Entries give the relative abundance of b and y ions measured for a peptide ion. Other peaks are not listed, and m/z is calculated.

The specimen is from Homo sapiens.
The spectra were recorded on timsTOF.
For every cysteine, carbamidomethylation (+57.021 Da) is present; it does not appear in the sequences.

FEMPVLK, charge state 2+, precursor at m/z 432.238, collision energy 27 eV
260.197: 265 <y2>
277.118: 332 <b2>
359.265: 268 <y3>
456.318: 999 <y4>
505.212: 259 <b4>
587.359: 373 <y5>
604.280: 421 <b5>
716.401: 377 <y6>

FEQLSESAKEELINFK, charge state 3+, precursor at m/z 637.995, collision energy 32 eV
277.118: 181 <b2>
294.181: 514 <y2>
405.177: 226 <b3>
408.224: 399 <y3>
521.308: 456 <y4>
654.346: 629 <y11++>
754.404: 275 <y13++>
763.435: 177 <y6>
818.433: 999 <y14++>
882.954: 156 <y15++>

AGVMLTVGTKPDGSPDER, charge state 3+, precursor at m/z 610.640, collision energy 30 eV
228.134: 595 <b3>
304.162: 558 <y2>
359.175: 349 <b4>
436.691: 395 <y8++>
472.259: 311 <b5>
500.738: 585 <y9++>
516.241: 358 <y4>
528.299: 186 <b11++>
551.262: 558 <y10++>
579.773: 999 <y11++>
603.273: 246 <y5>
629.307: 307 <y12++>
660.295: 455 <y6>
679.831: 585 <y13++>
706.366: 214 <b15++>
729.396: 195 <b8>
736.373: 414 <y14++>
775.322: 130 <y7>
801.893: 669 <y15++>
828.401: 149 <b17++>
872.374: 622 <y8>
879.938: 516 <y17++>
1000.469: 121 <y9>
1158.539: 214 <y11>
1257.607: 260 <y12>

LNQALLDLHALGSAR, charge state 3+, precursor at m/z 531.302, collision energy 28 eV
228.134: 735 <b2>
333.188: 654 <y3>
356.193: 842 <b3>
356.198: 817 <y7++>
390.210: 408 <y4>
412.741: 773 <y8++>
470.254: 936 <y9++>
503.294: 452 <y5>
526.796: 905 <y10++>
574.331: 918 <y6>
583.338: 986 <y11++>
601.848: 647 <b11++>
618.857: 748 <y12++>
673.875: 440 <b13++>
682.886: 999 <y13++>
711.390: 735 <y7>
739.907: 603 <y14++>
768.425: 251 <b7>
824.474: 704 <y8>
881.509: 578 <b8>
939.501: 440 <y9>
1052.585: 421 <y10>
1165.669: 766 <y11>
1236.706: 434 <y12>

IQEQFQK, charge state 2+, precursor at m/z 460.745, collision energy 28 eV
242.150: 702 <b2>
275.171: 768 <y2>
371.193: 570 <b3>
422.240: 561 <y3>
499.251: 702 <b4>
550.298: 322 <y4>
646.320: 578 <b5>
679.341: 999 <y5>
807.400: 305 <y6>

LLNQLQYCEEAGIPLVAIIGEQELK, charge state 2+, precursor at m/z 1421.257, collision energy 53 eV
260.197: 453 <y2>
582.361: 395 <b5>
646.341: 999 <y5>
703.362: 965 <y6>
816.446: 932 <y7>
873.483: 923 <b7>
929.530: 546 <y8>
1000.567: 336 <y9>
1291.599: 596 <b10>
1309.773: 453 <y12>
1419.657: 697 <b12>
1422.857: 453 <y13>
1479.878: 243 <y14>
1532.741: 386 <b13>
1679.958: 277 <y16>

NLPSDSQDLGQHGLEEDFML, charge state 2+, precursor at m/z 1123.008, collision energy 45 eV
228.134: 999 <b2>
410.211: 467 <y3>
525.238: 160 <y4>
527.246: 343 <b5>
614.278: 384 <b6>
654.280: 367 <y5>
783.323: 443 <y6>
857.364: 762 <b8>
953.428: 319 <y8>
1155.528: 343 <b11>

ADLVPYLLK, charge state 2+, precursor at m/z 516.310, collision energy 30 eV
260.197: 359 <y2>
300.155: 477 <b3>
373.281: 384 <y3>
399.224: 240 <b4>
536.344: 275 <y4>
633.397: 999 <y5>
732.465: 496 <y6>
845.549: 410 <y7>
960.576: 163 <y8>

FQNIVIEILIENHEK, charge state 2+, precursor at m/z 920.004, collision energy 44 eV
276.134: 378 <b2>
390.177: 999 <b3>
503.261: 196 <b4>
656.300: 327 <y5>
715.414: 341 <b6>
769.384: 313 <y6>
882.468: 290 <y7>
995.552: 182 <y8>
1124.595: 290 <y9>
1183.708: 252 <b10>
1237.679: 205 <y10>
1336.747: 238 <y11>